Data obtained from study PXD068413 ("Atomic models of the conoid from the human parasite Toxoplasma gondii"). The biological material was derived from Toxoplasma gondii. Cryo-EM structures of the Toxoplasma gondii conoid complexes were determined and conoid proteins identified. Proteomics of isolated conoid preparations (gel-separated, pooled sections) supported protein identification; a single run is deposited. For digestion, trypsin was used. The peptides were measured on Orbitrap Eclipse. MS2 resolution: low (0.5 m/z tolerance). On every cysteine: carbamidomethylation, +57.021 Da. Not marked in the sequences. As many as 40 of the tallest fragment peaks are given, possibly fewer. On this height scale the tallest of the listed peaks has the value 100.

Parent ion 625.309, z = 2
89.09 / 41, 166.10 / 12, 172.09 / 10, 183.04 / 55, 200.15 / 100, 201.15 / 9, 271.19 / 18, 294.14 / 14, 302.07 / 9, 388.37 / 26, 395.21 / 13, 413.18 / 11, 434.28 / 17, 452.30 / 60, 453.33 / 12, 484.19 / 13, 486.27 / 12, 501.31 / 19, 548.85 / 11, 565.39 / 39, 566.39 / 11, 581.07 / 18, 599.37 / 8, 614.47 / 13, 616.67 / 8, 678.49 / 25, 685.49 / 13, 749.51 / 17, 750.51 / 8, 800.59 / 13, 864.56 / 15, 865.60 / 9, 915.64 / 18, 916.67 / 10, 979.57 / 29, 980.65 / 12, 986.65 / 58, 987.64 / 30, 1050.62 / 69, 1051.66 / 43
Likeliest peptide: AQADDALIGTM(+15.99)K
Confidence: 99%
PTMs: oxidation on M11
Chemical formula: C51H88N14O20S
Monoisotopic mass: 1248.6020 Da
Explained intensity: 64%
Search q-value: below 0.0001
Protein match: Ubiquinol cytochrome c oxidoreductase, putative (TGME49_320220, A0A125YZC1)
Organism: Toxoplasma gondii
Neutral mass: 1248.603 Da
Peak labels:
89.09 / 41 <unknown>, 166.10 / 12 <unknown>, 172.09 / 10 <a2>, 183.04 / 55 <unknown>, 200.15 / 100 <b2>, 201.15 / 9 <unknown>, 271.19 / 18 <b3>, 294.14 / 14 <y2>, 302.07 / 9 <unknown>, 388.37 / 26 <unknown>, 395.21 / 13 <y3>, 413.18 / 11 <unknown>, 434.28 / 17 <y4-H2O>, 452.30 / 60 <y4>, 453.33 / 12 <y4 isotope>, 484.19 / 13 <b5-NH3>, 486.27 / 12 <unknown>, 501.31 / 19 <b5>, 548.85 / 11 <unknown>, 565.39 / 39 <y5>, 566.39 / 11 <y5 isotope>, 581.07 / 18 <y11-H2O^2+>, 599.37 / 8 <unknown>, 614.47 / 13 <unknown>, 616.67 / 8 <precursor-H2O^2+>, 678.49 / 25 <y6>, 685.49 / 13 <b7>, 749.51 / 17 <y7>, 750.51 / 8 <y7 isotope>, 800.59 / 13 <unknown>, 864.56 / 15 <y8>, 865.60 / 9 <y8 isotope>, 915.64 / 18 <unknown>, 916.67 / 10 <unknown>, 979.57 / 29 <y9>, 980.65 / 12 <y9 isotope>, 986.65 / 58 <unknown>, 987.64 / 30 <unknown>, 1050.62 / 69 <y10>, 1051.66 / 43 <y10 isotope>